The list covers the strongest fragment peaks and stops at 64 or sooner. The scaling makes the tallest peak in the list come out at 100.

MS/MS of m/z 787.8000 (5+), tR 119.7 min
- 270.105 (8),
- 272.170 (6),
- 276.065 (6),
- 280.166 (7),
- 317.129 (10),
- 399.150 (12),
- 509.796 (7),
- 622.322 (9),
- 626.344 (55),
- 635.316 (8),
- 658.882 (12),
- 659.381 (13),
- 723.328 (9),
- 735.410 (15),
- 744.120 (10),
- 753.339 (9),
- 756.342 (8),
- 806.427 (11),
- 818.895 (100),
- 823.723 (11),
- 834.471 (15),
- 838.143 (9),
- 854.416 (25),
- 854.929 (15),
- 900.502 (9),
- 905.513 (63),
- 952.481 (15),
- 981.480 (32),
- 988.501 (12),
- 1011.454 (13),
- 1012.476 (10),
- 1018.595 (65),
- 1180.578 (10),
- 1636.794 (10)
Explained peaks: {"272.170": "y(2) +PR", "626.344": "y(5) +PWA", "988.501": "y(9)", "1636.794": "y(15)", "818.895": "y(15)++", "854.416": "y(16)++ +A", "952.481": "y(18)++ +PV", "635.316": "y(18)+++", "735.410": "b(7)", "834.471": "b(8) +V", "905.513": "b(9) +A", "1018.595": "b(10) +L", "317.129": "int. QGM", "399.150": "int. PDGE", "622.322": "int. PQPEAV"}
First choice: LPQPEAVVALLQGMQPDGEGPVAPGGWHNGPHAPWAPR selected as M+1 - 90%
Mods: none
Formula: C178H265N51O49S
Calculated mass: 3932.9533 Da
Explained intensity: 67%
Cleavages seen: 10 of 37
Protein: Protein scribble homolog (SCRIB, Q14160)
Protein positions: 619-656
Taxon: Homo sapiens
Measured neutral mass: 3933.964 Da (M+1 peak)

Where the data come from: Source species: Homo sapiens. Sample conditions: material: cultured cells; fraction: HILIC fraction 14. Digestion protease: trypsin. Spectra were acquired by HCD fragmentation.